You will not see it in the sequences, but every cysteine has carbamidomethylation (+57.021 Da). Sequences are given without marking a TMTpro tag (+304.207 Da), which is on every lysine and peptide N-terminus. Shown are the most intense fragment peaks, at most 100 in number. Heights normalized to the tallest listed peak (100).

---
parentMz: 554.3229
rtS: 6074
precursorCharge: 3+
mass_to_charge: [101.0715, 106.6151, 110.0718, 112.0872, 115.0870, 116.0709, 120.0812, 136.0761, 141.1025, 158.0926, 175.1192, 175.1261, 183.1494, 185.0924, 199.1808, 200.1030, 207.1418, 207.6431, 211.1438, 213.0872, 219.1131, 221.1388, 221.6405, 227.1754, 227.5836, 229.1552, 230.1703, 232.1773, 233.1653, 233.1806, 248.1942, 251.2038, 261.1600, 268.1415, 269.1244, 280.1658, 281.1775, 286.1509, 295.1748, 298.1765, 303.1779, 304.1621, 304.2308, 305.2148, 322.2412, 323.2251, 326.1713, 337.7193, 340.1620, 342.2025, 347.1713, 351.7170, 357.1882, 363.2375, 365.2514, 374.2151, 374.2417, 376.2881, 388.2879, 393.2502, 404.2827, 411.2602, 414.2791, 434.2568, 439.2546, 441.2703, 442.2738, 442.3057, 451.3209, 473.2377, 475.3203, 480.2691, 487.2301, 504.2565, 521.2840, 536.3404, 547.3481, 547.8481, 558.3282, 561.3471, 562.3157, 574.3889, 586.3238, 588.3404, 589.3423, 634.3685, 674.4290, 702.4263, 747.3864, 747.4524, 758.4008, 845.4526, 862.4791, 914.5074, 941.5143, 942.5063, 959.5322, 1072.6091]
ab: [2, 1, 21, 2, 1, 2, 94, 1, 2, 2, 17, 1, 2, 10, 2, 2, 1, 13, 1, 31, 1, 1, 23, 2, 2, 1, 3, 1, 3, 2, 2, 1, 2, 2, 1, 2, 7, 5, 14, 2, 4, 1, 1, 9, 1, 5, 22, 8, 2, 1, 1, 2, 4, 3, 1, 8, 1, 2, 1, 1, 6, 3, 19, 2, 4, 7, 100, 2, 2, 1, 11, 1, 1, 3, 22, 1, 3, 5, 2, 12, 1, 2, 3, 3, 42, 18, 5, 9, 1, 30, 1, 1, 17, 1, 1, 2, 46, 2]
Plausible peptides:
1) HFIPDLLFAQR (prob. 99%)
Monoisotopic mass: 1659.9422 Da
Matched intensity: 83%
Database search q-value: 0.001
Protein: Paired amphipathic helix protein Sin3a (SIN3A, Q96ST3)
Organism: Homo sapiens
Termini: one end was not made by the enzyme
Ion assignments: 101.07 [immonium Q]; 110.07 [immonium H]; 112.09 [immonium R-NH3]; 120.08 [immonium F]; 158.09 [y1-NH3+]; 175.12 [y1+]; 183.15 [IP-CO internal]; 185.09 [PD-CO internal]; 199.18 [LL-CO internal]; 200.10 [AQ internal]; 211.14 [IP internal]; 213.09 [PD internal]; 219.11 [FA internal]; 221.64 [b1++]; 227.18 [LL internal]; 233.17 [FI-CO internal]; 261.16 [FI internal]; 286.15 [y2-NH3+]; 295.17 [b2++]; 303.18 [y2+]; 305.21 [cleaved tag]; 326.17 [IPD internal]; 342.20 [DLL internal]; 347.17 [FAQ internal]; 351.72 [b3++]; 357.19 [y3-NH3+]; 374.22 [y3+]; 374.24 [LLF internal]; 414.28 [a1+]; 439.25 [IPDL internal]; 442.27 [b1+]; 473.24 [FIPD internal]; 480.27 [y8++]; 504.26 [y4-NH3+]; 521.28 [y4+]; 561.35 [a2+]; 586.32 [PDLLF internal]; 589.34 [b2+]; 634.37 [y5+]; 674.43 [a3+]; 702.43 [b3+]; 747.45 [y6+]; 845.45 [y7-NH3+]; 862.48 [y7+]; 914.51 [b5+]; 941.51 [y8-H2O+]; 942.51 [y8-NH3+]; 959.53 [y8+]; 1072.61 [y9+]

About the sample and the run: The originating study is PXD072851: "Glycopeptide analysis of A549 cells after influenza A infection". Cells lysed in strong lysis buffer, trypsin digestion, TMT labelling, glycopeptide enrichment with phenylboronic acid beads (glyco proteome), off-line pre-fractionation, nano-LC-MS/MS on Orbitrap (Q Exactive Plus / Exploris 480). Sample conditions: organism: Homo sapiens; influenza A virus; strain: A549; material: cells; fraction: F13. The proteins underwent trypsin digestion. Method used for fragmentation: HCD.